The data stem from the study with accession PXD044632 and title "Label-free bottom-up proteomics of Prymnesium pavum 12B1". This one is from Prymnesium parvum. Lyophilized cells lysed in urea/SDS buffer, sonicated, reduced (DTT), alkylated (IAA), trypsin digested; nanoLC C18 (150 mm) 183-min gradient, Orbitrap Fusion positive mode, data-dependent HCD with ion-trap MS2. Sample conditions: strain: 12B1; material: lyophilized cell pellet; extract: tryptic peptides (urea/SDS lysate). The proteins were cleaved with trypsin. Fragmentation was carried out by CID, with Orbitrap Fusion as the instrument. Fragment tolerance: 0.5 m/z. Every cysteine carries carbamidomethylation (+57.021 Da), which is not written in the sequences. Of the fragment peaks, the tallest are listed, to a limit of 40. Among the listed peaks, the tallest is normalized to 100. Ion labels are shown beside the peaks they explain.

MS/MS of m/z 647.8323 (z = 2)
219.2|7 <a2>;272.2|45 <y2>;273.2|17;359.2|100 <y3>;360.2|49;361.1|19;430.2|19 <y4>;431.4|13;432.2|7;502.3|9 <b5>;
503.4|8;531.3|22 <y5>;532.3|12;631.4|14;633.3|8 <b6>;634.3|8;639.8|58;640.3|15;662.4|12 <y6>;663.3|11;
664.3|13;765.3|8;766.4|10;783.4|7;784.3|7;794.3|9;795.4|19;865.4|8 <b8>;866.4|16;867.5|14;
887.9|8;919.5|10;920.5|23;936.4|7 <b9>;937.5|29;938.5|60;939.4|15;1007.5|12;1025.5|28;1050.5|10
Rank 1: VFLAAMMTASPR
Confidence: 0.99
Alternatives: none in contention
Mods: none; Chemical formula: C57H95N15O15S2; Theoretical neutral mass: 1293.6573 Da; Precursor mass error: -5.6 ppm; Matched intensity: 31%; Bonds covered: 6 of 11; From protein: Tr-type G domain-containing protein (AB1Y20_000861, A0AB34K9V7)